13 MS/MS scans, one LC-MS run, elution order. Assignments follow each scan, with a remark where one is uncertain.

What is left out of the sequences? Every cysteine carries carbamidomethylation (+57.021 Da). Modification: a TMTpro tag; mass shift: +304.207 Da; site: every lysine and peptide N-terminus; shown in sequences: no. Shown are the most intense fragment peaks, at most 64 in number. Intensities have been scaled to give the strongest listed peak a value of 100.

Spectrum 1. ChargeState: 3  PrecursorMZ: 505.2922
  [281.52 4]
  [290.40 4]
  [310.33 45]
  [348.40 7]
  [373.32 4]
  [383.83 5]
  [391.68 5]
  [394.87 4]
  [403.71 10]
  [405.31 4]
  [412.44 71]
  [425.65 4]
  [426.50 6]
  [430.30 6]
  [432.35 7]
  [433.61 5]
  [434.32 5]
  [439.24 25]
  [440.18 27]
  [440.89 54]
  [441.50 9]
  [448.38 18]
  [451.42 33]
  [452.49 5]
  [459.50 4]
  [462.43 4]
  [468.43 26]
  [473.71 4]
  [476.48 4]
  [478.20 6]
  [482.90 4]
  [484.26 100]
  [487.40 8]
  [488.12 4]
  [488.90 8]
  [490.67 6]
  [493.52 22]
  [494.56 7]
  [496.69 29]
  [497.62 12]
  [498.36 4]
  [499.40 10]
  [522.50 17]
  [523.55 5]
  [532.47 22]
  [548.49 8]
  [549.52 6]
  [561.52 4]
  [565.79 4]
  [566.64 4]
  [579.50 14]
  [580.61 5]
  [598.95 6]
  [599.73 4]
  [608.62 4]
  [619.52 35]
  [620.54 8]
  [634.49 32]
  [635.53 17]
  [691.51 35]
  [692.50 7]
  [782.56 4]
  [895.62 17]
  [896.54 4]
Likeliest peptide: M(+15.99)ENSLPAK
Certainty: 0.90
Interpreted peaks: {"451.42": "y1", "522.50": "y2", "619.52": "y3", "310.33": "y3++", "782.56": "b4", "895.62": "b5", "448.38": "b5++", "496.69": "b6++", "439.24": "b5-H2O++", "499.40": "p-H2O+++", "523.55": "y2 isotope", "620.54": "y3 isotope", "896.54": "b5 isotope"}

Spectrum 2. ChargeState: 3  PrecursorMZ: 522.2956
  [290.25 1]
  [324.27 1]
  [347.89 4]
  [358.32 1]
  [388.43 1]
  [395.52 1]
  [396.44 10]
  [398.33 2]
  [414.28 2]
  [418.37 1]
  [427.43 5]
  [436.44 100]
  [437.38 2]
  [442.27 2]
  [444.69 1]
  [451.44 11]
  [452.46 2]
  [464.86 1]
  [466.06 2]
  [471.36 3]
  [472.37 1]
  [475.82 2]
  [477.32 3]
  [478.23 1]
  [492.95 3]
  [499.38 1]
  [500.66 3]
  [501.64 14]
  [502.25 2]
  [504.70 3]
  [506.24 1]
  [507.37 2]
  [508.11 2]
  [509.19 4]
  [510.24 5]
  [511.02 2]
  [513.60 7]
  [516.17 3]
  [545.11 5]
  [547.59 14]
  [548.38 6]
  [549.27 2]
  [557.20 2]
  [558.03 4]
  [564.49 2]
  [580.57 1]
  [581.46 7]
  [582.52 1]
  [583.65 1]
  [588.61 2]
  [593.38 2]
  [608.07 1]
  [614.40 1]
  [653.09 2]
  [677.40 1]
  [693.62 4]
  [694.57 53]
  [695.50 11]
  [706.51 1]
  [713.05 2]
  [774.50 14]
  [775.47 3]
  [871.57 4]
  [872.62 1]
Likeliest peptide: IYLPPEASSQR
Certainty: 0.99
Interpreted peaks: {"477.32": "y4", "774.50": "y7", "871.57": "y8", "436.44": "y8++", "492.95": "y9++", "581.46": "b2", "694.57": "b3", "396.44": "b4++", "545.11": "b7++", "582.52": "b2 isotope", "695.50": "b3 isotope", "775.47": "y7 isotope", "872.62": "y8 isotope"}

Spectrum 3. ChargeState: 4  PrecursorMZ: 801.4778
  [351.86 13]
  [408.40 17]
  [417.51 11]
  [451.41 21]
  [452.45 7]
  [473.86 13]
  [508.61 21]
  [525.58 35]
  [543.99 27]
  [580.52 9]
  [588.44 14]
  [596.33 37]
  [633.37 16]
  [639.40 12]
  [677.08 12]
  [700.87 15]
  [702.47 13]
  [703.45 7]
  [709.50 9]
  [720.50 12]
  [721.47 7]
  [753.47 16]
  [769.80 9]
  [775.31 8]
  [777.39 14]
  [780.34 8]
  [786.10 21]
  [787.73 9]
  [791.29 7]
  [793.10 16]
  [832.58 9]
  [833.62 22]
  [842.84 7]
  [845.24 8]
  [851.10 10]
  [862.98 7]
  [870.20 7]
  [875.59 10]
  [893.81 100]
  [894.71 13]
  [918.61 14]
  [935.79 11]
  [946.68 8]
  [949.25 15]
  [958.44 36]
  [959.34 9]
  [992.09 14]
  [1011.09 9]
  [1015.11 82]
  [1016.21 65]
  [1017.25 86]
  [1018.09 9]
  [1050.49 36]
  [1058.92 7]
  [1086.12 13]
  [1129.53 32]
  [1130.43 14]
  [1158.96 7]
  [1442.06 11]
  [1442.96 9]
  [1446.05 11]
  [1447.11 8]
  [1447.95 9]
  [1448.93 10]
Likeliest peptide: EAQSLISAAIEPDKKEEK
Certainty: 0.99
Interpreted peaks: {"451.41": "y1", "580.52": "y2", "709.50": "y3", "787.73": "y5++", "845.24": "y6++", "893.81": "y7++", "958.44": "y8++", "1015.11": "y9++", "677.08": "y9+++", "1050.49": "y10++", "1086.12": "y11++", "1129.53": "y12++", "753.47": "y12+++", "791.29": "y13+++", "633.37": "b3", "720.50": "b4", "833.62": "b5", "946.68": "b6", "588.44": "b9++", "875.59": "b16+++", "702.47": "b4-H2O", "452.45": "y1 isotope", "721.47": "b4 isotope"}

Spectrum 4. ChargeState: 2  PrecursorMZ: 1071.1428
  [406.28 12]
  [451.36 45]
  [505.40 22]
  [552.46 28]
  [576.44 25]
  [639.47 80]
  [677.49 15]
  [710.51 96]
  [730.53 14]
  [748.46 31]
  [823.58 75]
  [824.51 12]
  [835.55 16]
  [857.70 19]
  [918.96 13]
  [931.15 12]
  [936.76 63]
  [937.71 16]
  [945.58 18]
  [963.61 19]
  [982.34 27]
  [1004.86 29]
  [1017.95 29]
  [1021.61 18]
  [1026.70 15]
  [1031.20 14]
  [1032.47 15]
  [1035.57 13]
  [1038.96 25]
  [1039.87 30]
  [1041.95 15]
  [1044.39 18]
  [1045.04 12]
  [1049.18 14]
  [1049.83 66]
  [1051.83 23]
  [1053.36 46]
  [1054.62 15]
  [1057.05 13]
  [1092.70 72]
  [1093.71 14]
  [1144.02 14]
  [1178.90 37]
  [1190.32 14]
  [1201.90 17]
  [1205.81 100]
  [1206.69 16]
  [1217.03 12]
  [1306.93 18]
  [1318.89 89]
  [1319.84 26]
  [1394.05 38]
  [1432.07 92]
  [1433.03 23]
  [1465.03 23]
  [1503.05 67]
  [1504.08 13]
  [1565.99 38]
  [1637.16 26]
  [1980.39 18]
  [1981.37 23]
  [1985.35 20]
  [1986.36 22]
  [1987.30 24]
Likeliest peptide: TVATASQEIIIASTK
Certainty: 0.99
Interpreted peaks: {"451.36": "y1", "552.46": "y2", "639.47": "y3", "710.51": "y4", "823.58": "y5", "936.76": "y6", "1049.83": "y7", "1178.90": "y8", "1306.93": "y9", "1394.05": "y10", "1465.03": "y11", "1565.99": "y12", "1637.16": "y13", "406.28": "b1", "505.40": "b2", "576.44": "b3", "677.49": "b4", "748.46": "b5", "835.55": "b6", "963.61": "b7", "1092.70": "b8", "1205.81": "b9", "1318.89": "b10", "1432.07": "b11", "1503.05": "b12", "730.53": "b5-H2O", "945.58": "b7-H2O", "824.51": "y5 isotope", "937.71": "y6 isotope", "1093.71": "b8 isotope", "1206.69": "b9 isotope", "1319.84": "b10 isotope", "1433.03": "b11 isotope", "1504.08": "b12 isotope"}

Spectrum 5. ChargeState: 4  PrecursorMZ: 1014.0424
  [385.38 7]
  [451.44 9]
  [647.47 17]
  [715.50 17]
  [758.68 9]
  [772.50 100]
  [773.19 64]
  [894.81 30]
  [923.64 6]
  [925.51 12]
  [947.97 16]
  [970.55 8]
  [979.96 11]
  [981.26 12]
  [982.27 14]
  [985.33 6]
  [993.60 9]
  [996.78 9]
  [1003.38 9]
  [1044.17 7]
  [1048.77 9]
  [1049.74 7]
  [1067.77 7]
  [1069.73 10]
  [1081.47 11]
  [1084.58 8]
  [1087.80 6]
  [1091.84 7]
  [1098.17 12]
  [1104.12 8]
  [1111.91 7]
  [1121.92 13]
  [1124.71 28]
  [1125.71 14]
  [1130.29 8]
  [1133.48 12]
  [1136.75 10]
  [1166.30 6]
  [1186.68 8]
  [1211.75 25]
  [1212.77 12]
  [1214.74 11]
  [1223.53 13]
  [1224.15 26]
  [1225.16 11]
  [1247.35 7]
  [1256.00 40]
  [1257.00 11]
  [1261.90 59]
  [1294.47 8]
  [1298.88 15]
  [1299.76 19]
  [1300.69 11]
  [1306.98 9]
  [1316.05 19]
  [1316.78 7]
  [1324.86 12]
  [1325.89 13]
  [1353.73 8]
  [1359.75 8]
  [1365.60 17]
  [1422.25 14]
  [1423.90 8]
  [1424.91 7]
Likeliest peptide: GPQQPIWKPFPNQDSDSVVLSGTDSELHIPR
Certainty: 0.90
Interpreted peaks: {"385.38": "y3", "1067.77": "y9", "1124.71": "y10", "1211.75": "y11", "1324.86": "y12", "1423.90": "y13", "1256.00": "y23++", "1081.47": "y26+++", "715.50": "b4", "925.51": "b6", "1111.91": "b7", "772.50": "b8++", "894.81": "b10++", "1121.92": "b14++", "1316.05": "b18++", "1365.60": "b19++", "1422.25": "b20++", "1306.98": "b18-H2O++", "1125.71": "y10 isotope", "1212.77": "y11 isotope", "1424.91": "y13 isotope"}

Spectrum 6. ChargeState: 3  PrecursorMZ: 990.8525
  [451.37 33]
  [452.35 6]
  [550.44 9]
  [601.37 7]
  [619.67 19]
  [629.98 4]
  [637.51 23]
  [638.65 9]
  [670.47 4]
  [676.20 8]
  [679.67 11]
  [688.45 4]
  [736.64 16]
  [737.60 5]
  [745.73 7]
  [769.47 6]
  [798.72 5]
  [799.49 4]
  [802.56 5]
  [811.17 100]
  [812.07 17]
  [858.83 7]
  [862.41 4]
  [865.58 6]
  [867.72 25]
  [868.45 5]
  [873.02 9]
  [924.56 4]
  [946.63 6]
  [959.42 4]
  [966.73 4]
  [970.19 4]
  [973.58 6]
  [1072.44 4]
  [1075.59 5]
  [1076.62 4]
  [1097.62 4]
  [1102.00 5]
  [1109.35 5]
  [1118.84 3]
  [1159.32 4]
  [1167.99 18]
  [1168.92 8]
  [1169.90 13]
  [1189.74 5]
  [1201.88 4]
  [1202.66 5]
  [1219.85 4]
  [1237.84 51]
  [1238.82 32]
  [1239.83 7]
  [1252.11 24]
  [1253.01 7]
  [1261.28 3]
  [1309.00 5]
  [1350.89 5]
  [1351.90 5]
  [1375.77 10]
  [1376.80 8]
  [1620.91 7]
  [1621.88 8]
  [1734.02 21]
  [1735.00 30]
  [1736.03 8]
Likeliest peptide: ETYTFENSVNMLPSSTEVSVK
Certainty: 0.99
Interpreted peaks: {"451.37": "y1", "550.44": "y2", "637.51": "y3", "736.64": "y4", "865.58": "y5", "966.73": "y6", "1237.84": "y9", "619.67": "y9++", "1350.89": "y10", "676.20": "y10++", "798.72": "y12++", "946.63": "b5", "1075.59": "b6", "1189.74": "b7", "1375.77": "b9", "1620.91": "b11", "811.17": "b11++", "1734.02": "b12", "867.72": "b12++", "1167.99": "b18++", "1219.85": "y9-H2O", "670.47": "a3", "452.35": "y1 isotope", "638.65": "y3 isotope", "737.60": "y4 isotope", "1238.82": "y9 isotope", "1376.80": "b9 isotope", "1621.88": "b11 isotope"}

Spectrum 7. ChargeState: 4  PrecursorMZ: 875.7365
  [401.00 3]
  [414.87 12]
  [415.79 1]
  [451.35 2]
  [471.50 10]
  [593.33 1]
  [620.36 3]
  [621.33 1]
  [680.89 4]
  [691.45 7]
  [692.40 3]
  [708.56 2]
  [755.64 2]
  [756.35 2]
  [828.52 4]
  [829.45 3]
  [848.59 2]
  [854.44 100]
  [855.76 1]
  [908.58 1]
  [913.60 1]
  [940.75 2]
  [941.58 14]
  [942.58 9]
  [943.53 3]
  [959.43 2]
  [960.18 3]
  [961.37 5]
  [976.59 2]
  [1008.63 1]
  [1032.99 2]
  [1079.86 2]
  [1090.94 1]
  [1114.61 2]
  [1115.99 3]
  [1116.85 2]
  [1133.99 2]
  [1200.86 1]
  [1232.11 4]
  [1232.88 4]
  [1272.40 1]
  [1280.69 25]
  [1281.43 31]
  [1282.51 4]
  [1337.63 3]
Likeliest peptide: GEEAHLPPVSDLTVEFDKLNLQNIGR
Certainty: 0.90
Interpreted peaks: {"1032.99": "y15++", "756.35": "y17+++", "1232.11": "y19++", "1280.69": "y20++", "620.36": "b3", "691.45": "b4", "828.52": "b5", "414.87": "b5++", "941.58": "b6", "471.50": "b6++", "621.33": "b3 isotope", "692.40": "b4 isotope", "829.45": "b5 isotope", "942.58": "b6 isotope"}

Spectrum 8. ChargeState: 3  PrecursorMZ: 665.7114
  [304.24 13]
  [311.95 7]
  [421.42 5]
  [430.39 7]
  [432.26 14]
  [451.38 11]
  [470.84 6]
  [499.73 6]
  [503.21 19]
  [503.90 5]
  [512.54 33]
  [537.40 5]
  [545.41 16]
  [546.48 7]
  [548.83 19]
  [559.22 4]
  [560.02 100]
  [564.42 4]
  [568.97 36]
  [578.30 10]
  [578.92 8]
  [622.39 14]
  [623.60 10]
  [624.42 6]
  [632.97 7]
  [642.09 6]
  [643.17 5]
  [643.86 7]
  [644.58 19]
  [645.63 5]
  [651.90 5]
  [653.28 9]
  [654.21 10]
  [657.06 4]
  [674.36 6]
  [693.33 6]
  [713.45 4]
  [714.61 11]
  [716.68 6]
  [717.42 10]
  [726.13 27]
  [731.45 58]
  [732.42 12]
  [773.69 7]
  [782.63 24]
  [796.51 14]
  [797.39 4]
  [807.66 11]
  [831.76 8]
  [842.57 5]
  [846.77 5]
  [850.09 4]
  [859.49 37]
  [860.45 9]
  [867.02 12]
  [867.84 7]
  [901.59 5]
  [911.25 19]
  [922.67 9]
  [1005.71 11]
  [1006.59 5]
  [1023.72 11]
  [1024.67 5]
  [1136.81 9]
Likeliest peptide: LLLYDTLQGELQER
Certainty: 0.99
Interpreted peaks: {"304.24": "y2", "432.26": "y3", "545.41": "y4", "674.36": "y5", "731.45": "y6", "859.49": "y7", "430.39": "y7++", "537.40": "y9++", "644.58": "b3", "807.66": "b4", "922.67": "b5", "1023.72": "b6", "512.54": "b6++", "1136.81": "b7", "568.97": "b7++", "632.97": "b8++", "726.13": "b10++", "782.63": "b11++", "911.25": "b13++", "713.45": "y6-H2O", "1005.71": "b6-H2O", "560.02": "b7-H2O++", "546.48": "y4 isotope", "645.63": "b3 isotope", "732.42": "y6 isotope", "860.45": "y7 isotope", "1006.59": "b6-H2O isotope", "1024.67": "b6 isotope"}

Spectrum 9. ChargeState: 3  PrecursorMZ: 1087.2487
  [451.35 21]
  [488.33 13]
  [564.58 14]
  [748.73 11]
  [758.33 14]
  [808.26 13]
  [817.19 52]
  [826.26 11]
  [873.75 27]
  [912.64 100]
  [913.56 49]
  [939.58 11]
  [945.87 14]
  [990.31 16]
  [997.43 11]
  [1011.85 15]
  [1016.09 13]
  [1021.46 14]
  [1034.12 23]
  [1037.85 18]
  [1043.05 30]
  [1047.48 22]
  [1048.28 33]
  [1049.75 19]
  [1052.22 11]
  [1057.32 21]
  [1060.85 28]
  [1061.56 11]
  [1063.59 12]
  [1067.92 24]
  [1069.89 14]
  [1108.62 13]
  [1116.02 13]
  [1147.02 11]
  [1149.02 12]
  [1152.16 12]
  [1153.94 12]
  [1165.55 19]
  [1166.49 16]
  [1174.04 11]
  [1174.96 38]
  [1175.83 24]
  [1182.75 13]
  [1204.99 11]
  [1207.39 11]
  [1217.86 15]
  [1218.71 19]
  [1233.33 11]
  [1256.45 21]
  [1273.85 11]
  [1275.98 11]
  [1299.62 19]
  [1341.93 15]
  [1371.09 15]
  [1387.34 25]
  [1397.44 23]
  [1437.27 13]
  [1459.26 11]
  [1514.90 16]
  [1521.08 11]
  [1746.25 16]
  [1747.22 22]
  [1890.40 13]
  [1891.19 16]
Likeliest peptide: LLVQFQDEGGQLLGSPFDVPVDITPDR
Certainty: 0.90
Interpreted peaks: {"488.33": "y4", "912.64": "y8", "1011.85": "y9", "1273.85": "y11", "1371.09": "y12", "1514.90": "y14", "758.33": "y14++", "1149.02": "b7", "817.19": "b12++", "1746.25": "b13", "873.75": "b13++", "1890.40": "b15", "945.87": "b15++", "1067.92": "b17++", "1174.96": "b19++", "913.56": "y8 isotope"}

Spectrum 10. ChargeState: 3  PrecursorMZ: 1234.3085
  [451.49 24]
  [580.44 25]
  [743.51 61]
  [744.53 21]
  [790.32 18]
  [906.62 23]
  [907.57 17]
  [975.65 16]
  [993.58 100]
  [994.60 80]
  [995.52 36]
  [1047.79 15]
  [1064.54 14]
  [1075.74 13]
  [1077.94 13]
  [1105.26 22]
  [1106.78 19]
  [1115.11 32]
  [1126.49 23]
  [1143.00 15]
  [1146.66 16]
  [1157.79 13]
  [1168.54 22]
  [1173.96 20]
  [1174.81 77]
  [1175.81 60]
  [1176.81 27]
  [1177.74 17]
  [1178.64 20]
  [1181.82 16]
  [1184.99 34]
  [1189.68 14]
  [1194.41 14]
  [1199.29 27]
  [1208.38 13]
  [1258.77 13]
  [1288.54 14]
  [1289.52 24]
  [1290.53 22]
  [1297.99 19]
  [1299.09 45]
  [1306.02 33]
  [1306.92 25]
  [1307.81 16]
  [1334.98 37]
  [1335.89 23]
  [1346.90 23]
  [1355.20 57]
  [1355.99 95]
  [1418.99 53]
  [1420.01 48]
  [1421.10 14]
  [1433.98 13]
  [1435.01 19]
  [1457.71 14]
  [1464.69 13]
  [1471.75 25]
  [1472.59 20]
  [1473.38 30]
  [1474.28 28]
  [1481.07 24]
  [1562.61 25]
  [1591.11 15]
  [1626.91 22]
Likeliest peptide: VQQEGQTVMLGNSEFDSLVDLISYYEK
Certainty: 0.90
Interpreted peaks: {"451.49": "y1", "580.44": "y2", "743.51": "y3", "906.62": "y4", "993.58": "y5", "1106.78": "y6", "1334.98": "y8", "1433.98": "y9", "1075.74": "b7", "1174.81": "b8", "1306.02": "b9", "1418.99": "b10", "975.65": "y5-H2O", "1157.79": "b8-NH3", "1289.52": "b21-H2O++", "1047.79": "y15-H2O++ or a7", "744.53": "y3 isotope", "907.57": "y4 isotope", "994.60": "y5 isotope", "1175.81": "b8 isotope", "1306.92": "b9 isotope", "1335.89": "y8 isotope", "1420.01": "b10 isotope"}

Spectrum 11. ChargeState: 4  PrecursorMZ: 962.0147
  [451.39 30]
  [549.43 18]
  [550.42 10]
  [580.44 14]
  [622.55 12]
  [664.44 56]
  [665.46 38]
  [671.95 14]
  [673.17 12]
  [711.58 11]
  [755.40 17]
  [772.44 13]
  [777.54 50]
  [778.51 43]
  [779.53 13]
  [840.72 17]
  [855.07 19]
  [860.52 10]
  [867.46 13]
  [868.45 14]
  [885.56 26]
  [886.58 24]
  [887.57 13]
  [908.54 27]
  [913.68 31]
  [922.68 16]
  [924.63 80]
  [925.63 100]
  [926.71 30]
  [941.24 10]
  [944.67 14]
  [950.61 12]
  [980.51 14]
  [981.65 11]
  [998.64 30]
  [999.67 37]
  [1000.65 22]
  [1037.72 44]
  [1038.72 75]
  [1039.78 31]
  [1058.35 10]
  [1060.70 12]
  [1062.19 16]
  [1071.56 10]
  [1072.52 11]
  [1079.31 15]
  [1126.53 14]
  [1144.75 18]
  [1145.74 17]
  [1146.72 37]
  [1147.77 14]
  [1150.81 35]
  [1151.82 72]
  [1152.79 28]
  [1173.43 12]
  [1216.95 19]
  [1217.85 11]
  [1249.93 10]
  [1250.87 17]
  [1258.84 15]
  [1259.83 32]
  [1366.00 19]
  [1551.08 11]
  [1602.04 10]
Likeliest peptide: ATLQALLEVVASDDGDVLDSFQTSPSTESLK
Certainty: 0.60
Interpreted peaks: {"451.39": "y1", "922.68": "y14++", "1173.43": "y19++", "1216.95": "y20++", "1144.75": "b8", "950.61": "y6-H2O", "772.44": "b5-NH3", "998.64": "b7-NH3", "885.56": "b6-NH3 or b15-H2O++", "1058.35": "b18++ or y17++"}

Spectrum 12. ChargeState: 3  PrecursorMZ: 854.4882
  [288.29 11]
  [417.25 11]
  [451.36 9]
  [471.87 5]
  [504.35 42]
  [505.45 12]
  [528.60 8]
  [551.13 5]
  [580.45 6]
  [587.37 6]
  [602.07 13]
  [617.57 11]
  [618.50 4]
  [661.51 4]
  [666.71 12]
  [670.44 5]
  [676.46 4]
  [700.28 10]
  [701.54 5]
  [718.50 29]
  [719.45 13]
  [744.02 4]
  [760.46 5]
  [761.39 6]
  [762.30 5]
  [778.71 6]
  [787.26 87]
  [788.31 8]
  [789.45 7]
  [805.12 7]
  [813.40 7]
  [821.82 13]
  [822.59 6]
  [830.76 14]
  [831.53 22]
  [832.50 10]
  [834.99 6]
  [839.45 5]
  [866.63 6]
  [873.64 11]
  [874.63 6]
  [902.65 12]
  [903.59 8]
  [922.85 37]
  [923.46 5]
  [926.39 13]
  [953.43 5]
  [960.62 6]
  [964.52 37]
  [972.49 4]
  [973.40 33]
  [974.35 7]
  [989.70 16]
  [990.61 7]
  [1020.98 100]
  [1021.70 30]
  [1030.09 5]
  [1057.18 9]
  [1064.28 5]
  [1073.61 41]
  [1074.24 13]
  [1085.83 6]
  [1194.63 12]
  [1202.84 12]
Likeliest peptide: GEGLVLSLEEQLSALTLSELR
Certainty: 0.99
Interpreted peaks: {"288.29": "y2", "417.25": "y3", "504.35": "y4", "617.57": "y5", "718.50": "y6", "831.53": "y7", "902.65": "y8", "989.70": "y9", "661.51": "b4", "760.46": "b5", "873.64": "b6", "960.62": "b7", "1202.84": "b9", "602.07": "b9++", "666.71": "b10++", "787.26": "b12++", "830.76": "b13++", "922.85": "b15++", "973.40": "b16++", "1194.63": "b20++", "701.54": "y6-NH3", "821.82": "b13-H2O++", "1020.98": "b17-H2O++", "1064.28": "b18-H2O++", "505.45": "y4 isotope", "618.50": "y5 isotope", "719.45": "y6 isotope", "832.50": "y7 isotope", "874.63": "b6 isotope", "903.59": "y8 isotope", "990.61": "y9 isotope"}

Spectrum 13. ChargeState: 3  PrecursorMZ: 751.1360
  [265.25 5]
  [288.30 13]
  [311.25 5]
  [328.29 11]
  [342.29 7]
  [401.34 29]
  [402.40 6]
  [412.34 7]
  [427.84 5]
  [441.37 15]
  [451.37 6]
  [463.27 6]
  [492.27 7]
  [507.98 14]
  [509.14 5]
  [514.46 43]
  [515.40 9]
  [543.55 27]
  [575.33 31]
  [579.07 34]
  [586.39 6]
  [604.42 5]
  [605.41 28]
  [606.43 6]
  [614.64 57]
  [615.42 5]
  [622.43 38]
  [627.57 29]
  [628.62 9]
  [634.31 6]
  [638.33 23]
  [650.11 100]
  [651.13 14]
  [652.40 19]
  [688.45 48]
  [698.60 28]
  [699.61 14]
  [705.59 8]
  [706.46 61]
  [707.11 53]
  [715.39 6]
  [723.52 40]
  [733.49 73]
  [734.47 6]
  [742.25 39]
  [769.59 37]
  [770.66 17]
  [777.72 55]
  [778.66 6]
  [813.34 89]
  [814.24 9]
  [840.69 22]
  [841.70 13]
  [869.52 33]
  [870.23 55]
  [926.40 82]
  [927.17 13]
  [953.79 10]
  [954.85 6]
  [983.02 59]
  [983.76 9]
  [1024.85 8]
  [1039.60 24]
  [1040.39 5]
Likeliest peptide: AGPAALSAAAAAALAAALLLLR
Certainty: 0.90
Interpreted peaks: {"288.30": "y2", "401.34": "y3", "514.46": "y4", "627.57": "y5", "698.60": "y6", "769.59": "y7", "840.69": "y8", "953.79": "y9", "1024.85": "y10", "507.98": "b9++", "543.55": "b10++", "579.07": "b11++", "614.64": "b12++", "650.11": "b13++", "706.46": "b14++", "742.25": "b15++", "777.72": "b16++", "813.34": "b17++", "869.52": "b18++", "926.40": "b19++", "983.02": "b20++", "1039.60": "b21++", "605.41": "b12-H2O++", "402.40": "y3 isotope", "515.40": "y4 isotope", "628.62": "y5 isotope", "699.61": "y6 isotope", "770.66": "y7 isotope", "841.70": "y8 isotope", "954.85": "y9 isotope"}

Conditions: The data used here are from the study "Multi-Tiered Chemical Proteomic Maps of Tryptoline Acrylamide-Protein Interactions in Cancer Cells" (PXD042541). The sample under study is from Homo sapiens. Enzymatic digestion was performed using trypsin. Which fragmentation method? CID. MS2 resolution: low (0.5 m/z tolerance).